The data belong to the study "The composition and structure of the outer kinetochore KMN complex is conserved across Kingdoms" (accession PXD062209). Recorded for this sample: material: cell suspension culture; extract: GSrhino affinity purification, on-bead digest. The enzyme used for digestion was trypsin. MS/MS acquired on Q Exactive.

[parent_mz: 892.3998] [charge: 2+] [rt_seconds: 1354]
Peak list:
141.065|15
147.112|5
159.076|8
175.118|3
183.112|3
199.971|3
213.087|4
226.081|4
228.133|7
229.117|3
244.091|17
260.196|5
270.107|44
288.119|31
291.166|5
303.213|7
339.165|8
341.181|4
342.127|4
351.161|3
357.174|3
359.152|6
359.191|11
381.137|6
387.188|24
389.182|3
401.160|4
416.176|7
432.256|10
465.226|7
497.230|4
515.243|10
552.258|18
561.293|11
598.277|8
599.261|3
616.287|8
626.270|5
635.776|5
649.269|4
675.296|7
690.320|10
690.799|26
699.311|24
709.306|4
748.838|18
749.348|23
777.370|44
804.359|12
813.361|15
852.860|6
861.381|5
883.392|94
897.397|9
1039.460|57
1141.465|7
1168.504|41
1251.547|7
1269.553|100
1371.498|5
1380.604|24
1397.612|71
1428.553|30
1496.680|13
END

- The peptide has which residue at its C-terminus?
  That is lysine (K).

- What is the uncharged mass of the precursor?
  With 1.00728 as the proton mass, (m/z − 1.00728) × 2 = 1782.785 Da.

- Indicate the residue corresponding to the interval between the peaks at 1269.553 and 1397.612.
  gap=128.059; residue=glutamine (Q); residue mass=128.059

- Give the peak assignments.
  b2-H2O: 141.065
y1: 147.112
b2: 159.076
internal VQ: 228.133
internal EV: 229.117
b3-H2O: 270.107
b3: 288.119
y2: 303.213
internal EVQ-H2O: 339.165
internal EVQ: 357.174
internal QTE: 359.152
a4: 359.191
b4: 387.188
y3: 432.256
b5-H2O: 497.230
b5: 515.243
y4: 561.293
b6-H2O: 598.277
b6-NH3: 599.261
b6: 616.287
y10-H2O++: 626.270
y11-NH3++: 690.799
y11++: 699.311
y12++: 748.838
y6: 777.370
y13-H2O++: 804.359
y13++: 813.361
precursor-H2O++: 883.392
y8: 1039.460
y9: 1168.504
y10-H2O: 1251.547
y10: 1269.553
y11-NH3: 1380.604
y11: 1397.612
y12: 1496.680

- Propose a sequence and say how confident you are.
  GTEVQTEFDSEEERK, firm, 99%

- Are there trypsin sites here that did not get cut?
  1, namely after R14.